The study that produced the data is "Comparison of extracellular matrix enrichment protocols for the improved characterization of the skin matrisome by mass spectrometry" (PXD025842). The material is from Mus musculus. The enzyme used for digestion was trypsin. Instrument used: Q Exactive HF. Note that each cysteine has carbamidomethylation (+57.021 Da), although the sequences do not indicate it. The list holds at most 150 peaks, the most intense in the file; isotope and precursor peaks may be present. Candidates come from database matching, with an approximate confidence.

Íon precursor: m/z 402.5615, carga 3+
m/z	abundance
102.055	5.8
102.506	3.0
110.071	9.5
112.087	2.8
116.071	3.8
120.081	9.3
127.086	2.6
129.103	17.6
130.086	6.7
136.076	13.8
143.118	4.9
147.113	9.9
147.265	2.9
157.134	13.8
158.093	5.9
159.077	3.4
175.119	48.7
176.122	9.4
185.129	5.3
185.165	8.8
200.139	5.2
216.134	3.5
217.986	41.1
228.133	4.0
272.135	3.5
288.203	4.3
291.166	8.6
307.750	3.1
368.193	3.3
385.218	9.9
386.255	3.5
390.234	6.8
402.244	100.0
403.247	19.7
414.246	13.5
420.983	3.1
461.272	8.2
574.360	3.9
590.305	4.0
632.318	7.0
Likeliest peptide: RGSIM(ox)ALAVGSK - high
Precursor mass error: +2.4 ppm
Bonds covered: 6 of 11
Source protein: Collagen alpha-3(VI) chain (Col6a3, E9PWQ3)
Measured neutral mass: 1204.663 Da
Fragment annotation: 112.087 [Imm-R-NH3], 129.103 [y1-H2O], 130.086 [y1-NH3], 147.113 [y1], 216.134 [y2-H2O], 228.133 [int(AVG)], 291.166 [y3], 390.234 [y4], 414.246 [b4], 461.272 [y5], 574.360 [y6], 632.318 [b6]